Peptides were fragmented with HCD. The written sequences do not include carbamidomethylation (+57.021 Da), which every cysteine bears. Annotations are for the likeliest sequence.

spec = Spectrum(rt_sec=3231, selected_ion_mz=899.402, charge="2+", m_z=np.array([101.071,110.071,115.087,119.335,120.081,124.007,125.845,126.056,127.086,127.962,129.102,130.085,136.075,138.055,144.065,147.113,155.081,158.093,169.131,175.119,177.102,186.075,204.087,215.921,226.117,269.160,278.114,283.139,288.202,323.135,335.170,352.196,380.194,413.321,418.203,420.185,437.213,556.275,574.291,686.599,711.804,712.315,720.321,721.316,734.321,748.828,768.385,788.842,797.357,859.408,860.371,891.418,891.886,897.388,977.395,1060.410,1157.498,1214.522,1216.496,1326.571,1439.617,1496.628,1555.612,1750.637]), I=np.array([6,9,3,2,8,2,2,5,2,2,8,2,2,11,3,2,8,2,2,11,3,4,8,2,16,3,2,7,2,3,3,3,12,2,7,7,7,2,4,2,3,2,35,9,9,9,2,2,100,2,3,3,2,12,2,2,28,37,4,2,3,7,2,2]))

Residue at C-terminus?
Arginine (R)

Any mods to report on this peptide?
No modifications to list.

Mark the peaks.
175.119 (y1) | 418.203 (y4) | 574.291 (y6) | 734.321 (y7) | 897.388 (y8) | 1157.498 (y10) | 1214.522 (y11) | 1439.617 (y13) | 720.321 (y13(2+)) | 748.828 (y14(2+)) | 797.357 (y15(2+)) | 158.093 (y1-NH3) | 711.804 (y13-NH3(2+)) | 788.842 (y15-NH3(2+)) | 177.102 (a2) | 127.086 (int(PG-CO)) | 155.081 (int(PG)) | 226.117 (int(PQ)) | 283.139 (int(GPQ)) | 380.194 (int(PGPQ)) | 437.213 (int(PGPQG)) | 101.071 (immonium Q) | 120.081 (immonium F) | 136.075 (immonium Y)

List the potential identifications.
- GFPGPQGPYYCGVGADR - 99%

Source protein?
Glutamine synthetase (GLUL, P15104), residues 153 to 169.

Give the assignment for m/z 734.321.
The ion at m/z 734.321 is y7, corresponding to the last 7 residues (CGVGADR), charge 1+.

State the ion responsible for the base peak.
That's y15(2+) at m/z 797.357, in other words the last 15 residues (PGPQGPYYCGVGADR), charge 2+.